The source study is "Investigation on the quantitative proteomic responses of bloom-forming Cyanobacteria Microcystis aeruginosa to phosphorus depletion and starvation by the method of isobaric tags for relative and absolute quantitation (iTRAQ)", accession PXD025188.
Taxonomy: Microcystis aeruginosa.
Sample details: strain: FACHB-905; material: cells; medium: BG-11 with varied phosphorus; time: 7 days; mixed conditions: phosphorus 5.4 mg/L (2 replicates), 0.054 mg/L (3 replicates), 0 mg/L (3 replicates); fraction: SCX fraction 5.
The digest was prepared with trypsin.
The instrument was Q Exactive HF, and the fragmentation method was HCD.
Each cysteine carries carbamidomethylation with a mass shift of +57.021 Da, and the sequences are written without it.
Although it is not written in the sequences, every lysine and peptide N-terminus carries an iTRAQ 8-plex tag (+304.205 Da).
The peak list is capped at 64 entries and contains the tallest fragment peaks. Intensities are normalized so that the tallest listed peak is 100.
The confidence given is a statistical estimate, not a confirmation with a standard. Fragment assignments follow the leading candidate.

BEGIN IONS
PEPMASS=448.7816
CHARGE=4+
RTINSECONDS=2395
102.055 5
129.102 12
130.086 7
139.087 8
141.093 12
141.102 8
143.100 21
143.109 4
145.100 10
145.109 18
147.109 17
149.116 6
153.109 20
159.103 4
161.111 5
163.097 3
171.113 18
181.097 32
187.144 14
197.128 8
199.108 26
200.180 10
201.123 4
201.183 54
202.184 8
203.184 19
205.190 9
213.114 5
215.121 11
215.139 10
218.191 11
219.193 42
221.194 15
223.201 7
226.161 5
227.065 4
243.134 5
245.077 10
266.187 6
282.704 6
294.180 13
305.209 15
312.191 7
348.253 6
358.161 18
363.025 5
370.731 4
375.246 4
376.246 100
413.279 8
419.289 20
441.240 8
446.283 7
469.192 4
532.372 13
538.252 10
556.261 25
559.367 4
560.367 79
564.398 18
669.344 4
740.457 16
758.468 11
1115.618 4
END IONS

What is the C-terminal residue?
Lysine, written K.

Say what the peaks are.
102.055 → immonium E
226.161 → y_1++
282.704 → y_2++
294.180 → internal-LPT-H2O
305.209 → cleaved tag
312.191 → internal-LPT
348.253 → a_1
358.161 → internal-IED
376.246 → b_1
419.289 → a_2
532.372 → a_3
556.261 → internal-PTIED
560.367 → b_3
564.398 → y_2
669.344 → internal-PTIEDL
740.457 → b_5-H2O
758.468 → b_5
1115.618 → b_8

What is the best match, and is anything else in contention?
AALPTIEDLIK, probability 99%

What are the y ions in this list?
y1 and y2.